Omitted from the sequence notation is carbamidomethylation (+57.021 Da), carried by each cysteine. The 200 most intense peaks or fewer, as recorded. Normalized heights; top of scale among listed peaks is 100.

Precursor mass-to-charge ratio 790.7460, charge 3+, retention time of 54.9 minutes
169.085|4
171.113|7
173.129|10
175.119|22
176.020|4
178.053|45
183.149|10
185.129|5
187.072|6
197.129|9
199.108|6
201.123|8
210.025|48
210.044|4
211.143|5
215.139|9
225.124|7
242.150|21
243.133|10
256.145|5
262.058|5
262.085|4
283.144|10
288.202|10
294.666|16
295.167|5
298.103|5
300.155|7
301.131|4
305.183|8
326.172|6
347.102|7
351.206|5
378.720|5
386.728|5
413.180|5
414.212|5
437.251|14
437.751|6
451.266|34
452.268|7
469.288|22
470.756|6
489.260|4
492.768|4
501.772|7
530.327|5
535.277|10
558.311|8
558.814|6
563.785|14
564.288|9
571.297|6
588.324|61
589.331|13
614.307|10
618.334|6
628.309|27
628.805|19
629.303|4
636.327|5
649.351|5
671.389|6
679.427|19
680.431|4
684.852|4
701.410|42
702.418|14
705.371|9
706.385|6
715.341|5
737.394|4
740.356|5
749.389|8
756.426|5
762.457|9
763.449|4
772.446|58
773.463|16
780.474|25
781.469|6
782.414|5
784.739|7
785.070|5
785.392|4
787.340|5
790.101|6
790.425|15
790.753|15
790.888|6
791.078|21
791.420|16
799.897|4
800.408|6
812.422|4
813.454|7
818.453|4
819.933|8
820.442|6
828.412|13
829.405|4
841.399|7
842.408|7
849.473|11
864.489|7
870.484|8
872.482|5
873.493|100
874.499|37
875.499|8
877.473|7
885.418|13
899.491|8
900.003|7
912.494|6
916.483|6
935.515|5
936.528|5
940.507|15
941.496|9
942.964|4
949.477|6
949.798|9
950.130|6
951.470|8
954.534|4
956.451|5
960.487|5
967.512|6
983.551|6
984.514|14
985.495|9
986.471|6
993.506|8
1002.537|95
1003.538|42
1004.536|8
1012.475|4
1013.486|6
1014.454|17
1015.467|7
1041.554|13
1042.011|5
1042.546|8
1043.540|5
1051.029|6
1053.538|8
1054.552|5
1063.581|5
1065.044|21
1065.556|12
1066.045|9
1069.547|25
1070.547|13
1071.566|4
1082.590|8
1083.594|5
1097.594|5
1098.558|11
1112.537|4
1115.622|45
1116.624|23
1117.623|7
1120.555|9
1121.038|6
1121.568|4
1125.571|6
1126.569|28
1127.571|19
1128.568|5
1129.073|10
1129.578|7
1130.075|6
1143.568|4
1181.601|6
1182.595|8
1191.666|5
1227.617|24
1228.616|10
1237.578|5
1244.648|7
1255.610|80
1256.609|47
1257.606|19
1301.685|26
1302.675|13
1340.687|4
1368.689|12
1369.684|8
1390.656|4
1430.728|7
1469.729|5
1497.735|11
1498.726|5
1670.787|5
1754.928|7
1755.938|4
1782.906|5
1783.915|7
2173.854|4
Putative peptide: IQARPLTCEGELETAIHYLR (99%)
Modifications: only the fixed ones
Chemical formula: C103H168N30O32S
Calculated monoisotopic mass: 2369.2162 Da
Explained intensity: 64%
Bond coverage: 17 of 19
Ion assignments: 873.493 [y_7]; 1002.537 [y_8]; 1255.610 [b_11]; 588.324 [y_4]; 772.446 [y_6]; 1256.609 [b_11 isotope]; 1115.622 [y_9]; 1003.538 [y_8 isotope]; 701.410 [y_5]; 874.499 [y_7 isotope]; 451.266 [y_3]; 1126.569 [b_10]; 628.309 [b_11++]; 1301.685 [y_11]; 1069.547 [b_9]; 780.474 [b_7]; 1227.617 [a_11]; 1116.624 [y_9 isotope]; 175.119 [y_1]; 469.288 [b_4]; 242.150 [b_2]; 1065.044 [y_18++]; 679.427 [b_6]; 1257.606 [b_11 2nd isotope]; 1127.571 [b_10 isotope]; 628.805 [b_11++ isotope]; 294.666 [y_4++]; 940.507 [b_8]; 563.785 [b_10++]; 702.418 [y_5 isotope]; 437.251 [y_7++]; 589.331 [y_4 isotope]; 1041.554 [a_9]; 1070.547 [b_9 isotope]; 1368.689 [b_12]; 1497.735 [b_13]; 1098.558 [b_19++]; 288.202 [y_2]; 243.133 [int EL]; 535.277 [b_9++]; 183.149 [int PL-CO]; 1129.073 [y_19++]; 1228.616 [a_11 isotope]; 762.457 [b_7-H2O]; 215.139 [int LT]; 197.129 [int LT-H2O]; 564.288 [b_10++ isotope]; 1120.555 [y_19-NH3++]; 1369.684 [b_12 isotope]; 1004.536 [y_8 2nd isotope]; 875.499 [y_7 2nd isotope]; 558.311 [y_9++]; 951.470 [y_16++]; 452.268 [y_3 isotope]; 784.739 [p-H2O+++]; 1430.728 [y_12]; 300.155 [int GEL]; 1129.578 [y_19++ isotope]; 501.772 [y_8++]; 225.124 [b_2-NH3]; 1117.623 [y_9 2nd isotope]; 347.102 [int CEG]; 1783.915 [b_16 isotope]; 187.072 [int EG]; 437.751 [y_7++ isotope]; 1130.075 [y_19++ 2nd isotope]; 571.297 [y_4-NH3]; 470.756 [b_8++]; 558.814 [y_9++ isotope]; 211.143 [int PL]; 1782.906 [b_16]; 414.212 [int IHY]; 1498.726 [b_13 isotope]; 386.728 [y_6++]; 1128.568 [b_10 2nd isotope]; 351.206 [y_5++]; 785.070 [p-H2O+++ isotope]; 295.167 [y_4++ isotope]; 960.487 [b_17++]; 1042.011 [b_18++]; 185.129 [int AI]; 492.768 [y_8-H2O++]; 262.085 [int TC]; 684.852 [b_12++]; 942.964 [y_16-NH3++]; 301.131 [int HY]; 680.431 [b_6 isotope]; 763.449 [b_7-NH3]; 629.303 [b_11++ 2nd isotope]; 799.897 [b_14++]

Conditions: Material from Arabidopsis thaliana was analysed. Sample conditions: strain: Col-0; material: seedlings; time: 2 weeks old. Digestion of the proteins employed trypsin. Spectra were acquired by HCD fragmentation; the instrument was Q Exactive.